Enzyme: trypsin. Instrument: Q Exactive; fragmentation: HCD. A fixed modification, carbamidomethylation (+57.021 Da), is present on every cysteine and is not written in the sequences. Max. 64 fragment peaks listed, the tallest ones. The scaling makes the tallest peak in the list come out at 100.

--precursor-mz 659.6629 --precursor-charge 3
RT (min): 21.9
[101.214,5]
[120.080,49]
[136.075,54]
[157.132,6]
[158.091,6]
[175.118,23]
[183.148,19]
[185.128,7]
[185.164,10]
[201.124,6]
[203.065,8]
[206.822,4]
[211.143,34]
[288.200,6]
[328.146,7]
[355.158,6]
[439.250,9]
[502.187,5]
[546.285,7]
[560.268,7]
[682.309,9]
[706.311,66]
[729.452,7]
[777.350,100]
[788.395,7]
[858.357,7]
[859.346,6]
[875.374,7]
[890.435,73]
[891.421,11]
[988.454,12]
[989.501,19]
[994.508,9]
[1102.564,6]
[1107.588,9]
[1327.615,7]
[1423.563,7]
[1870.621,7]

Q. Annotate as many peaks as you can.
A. 175.118 -> y1 +R | 288.200 -> y2 +L | 546.285 -> y4 +EE | 706.311 -> y5 +C | 777.350 -> y6 +A | 890.435 -> y7 +L | 989.501 -> y8 +V | 203.065 -> b2 +SD | 502.187 -> b5 +ANN | 875.374 -> b8 +PLY | 988.454 -> b9 +L | 158.091 -> y1-NH3 | 858.357 -> b8-NH3 | 157.132 -> int(LA-CO) | 183.148 -> int(PL-CO) | 185.128 -> int(LA) | 211.143 -> int(PL) | 136.075 -> imm(Y)

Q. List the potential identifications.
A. SDANNPLYLVLACEELR (0.99)

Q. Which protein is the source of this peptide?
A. WD40 repeat-containing protein (DDB_G0293070, Q54CB5, Dictyostelium discoideum), residues 1197 to 1213.

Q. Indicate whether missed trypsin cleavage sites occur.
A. None.

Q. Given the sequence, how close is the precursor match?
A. Theoretical m/z 659.6631; mass error -0.2 ppm.

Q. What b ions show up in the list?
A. b2, b5, b8 and b9.